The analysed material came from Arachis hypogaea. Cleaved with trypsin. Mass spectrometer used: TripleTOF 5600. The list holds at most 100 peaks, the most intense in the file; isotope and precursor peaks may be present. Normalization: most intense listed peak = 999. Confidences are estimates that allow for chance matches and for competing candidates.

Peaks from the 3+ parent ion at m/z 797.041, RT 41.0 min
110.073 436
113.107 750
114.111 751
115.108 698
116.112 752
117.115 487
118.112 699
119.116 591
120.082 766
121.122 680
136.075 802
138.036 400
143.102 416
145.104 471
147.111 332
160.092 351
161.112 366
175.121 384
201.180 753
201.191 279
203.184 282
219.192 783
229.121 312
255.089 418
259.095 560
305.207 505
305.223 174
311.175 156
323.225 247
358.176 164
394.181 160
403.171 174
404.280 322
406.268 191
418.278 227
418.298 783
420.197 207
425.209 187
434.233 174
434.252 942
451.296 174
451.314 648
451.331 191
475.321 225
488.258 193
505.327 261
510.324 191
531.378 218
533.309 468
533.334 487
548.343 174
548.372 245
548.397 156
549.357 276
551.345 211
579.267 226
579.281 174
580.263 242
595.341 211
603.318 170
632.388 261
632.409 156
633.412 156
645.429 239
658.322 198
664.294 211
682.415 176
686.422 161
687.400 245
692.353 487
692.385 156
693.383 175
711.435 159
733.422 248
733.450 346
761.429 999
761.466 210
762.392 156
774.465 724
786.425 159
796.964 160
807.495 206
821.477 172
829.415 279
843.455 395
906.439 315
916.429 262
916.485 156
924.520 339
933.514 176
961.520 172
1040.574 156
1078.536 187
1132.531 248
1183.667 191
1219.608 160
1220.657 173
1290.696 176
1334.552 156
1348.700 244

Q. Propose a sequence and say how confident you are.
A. [iTRAQ8plex]-EVVEYMSDTDSHLWSMR, near certain

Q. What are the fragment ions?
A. immonium H 110.073 | tag reporter 113.107 | tag reporter 114.111 | tag reporter 115.108 | tag reporter 116.112 | tag reporter 117.115 | tag reporter 118.112 | tag reporter 119.116 | tag reporter 121.122 | immonium Y 136.075 | y1 175.121 | a1 406.268 | b1 434.252 | a2 505.327 | b2 533.334 | y4 579.267 | b3 632.388 | y5 692.353 | b4 761.429 | y6 829.415 | y7 916.429 | y9 1132.531 | y11 1334.552

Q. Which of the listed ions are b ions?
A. b1, b2, b3 and b4.